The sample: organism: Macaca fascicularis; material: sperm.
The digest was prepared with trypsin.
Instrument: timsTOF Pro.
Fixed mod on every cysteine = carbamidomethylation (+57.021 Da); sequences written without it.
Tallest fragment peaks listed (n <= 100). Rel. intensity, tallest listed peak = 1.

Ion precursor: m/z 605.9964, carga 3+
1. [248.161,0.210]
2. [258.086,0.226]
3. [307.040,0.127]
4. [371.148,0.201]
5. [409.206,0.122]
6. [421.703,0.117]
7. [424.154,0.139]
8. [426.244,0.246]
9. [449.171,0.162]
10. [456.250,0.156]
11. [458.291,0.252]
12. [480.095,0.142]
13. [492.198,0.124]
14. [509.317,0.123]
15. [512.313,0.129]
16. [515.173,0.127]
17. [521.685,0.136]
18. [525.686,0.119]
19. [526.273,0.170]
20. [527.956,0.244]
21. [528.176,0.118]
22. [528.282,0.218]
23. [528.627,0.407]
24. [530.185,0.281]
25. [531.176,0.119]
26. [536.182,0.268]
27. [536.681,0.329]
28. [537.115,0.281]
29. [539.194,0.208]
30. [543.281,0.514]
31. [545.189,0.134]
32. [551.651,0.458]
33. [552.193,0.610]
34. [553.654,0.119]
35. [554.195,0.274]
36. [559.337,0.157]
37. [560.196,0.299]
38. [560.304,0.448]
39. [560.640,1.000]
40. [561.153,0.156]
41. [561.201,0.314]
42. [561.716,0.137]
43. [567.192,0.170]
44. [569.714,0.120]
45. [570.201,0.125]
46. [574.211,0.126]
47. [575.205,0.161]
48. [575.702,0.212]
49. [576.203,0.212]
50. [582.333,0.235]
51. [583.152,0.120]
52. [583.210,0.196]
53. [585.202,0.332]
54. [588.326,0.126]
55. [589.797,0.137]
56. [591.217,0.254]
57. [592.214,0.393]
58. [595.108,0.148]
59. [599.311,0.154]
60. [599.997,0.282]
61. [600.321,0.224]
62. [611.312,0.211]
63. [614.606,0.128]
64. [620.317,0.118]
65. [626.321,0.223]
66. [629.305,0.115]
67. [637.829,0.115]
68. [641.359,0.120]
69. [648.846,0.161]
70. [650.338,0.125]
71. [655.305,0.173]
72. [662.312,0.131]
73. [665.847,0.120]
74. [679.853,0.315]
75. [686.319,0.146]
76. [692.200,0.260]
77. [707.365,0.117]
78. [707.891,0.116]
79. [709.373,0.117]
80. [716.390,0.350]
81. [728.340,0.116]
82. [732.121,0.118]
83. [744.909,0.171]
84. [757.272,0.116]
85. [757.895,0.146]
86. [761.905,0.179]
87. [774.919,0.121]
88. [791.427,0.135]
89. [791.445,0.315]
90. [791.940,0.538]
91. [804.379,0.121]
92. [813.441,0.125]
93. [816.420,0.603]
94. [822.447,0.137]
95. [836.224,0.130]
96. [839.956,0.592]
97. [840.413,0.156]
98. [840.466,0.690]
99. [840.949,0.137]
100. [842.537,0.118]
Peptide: HPPCLSQRPLATPLTK
ID confidence: fairly confident
Chemical formula: C80H134N24O22S; Theoretical neutral mass: 1814.9825 Da; Precursor error: -8.3 ppm; Share of listed intensity explained: 15%; Bonds covered: 6 of 15
Fragment matches: y2 248.161; y4 458.291; b4 492.198; y14(3+) 527.956; y5 559.337; precursor-H2O(3+) 599.997; precursor-NH3(3+) 600.321; b11-H2O(2+) 620.317; b12(2+) 679.853; y14(2+) 791.445; y14(2+) iso1 791.940; y15(2+) 839.956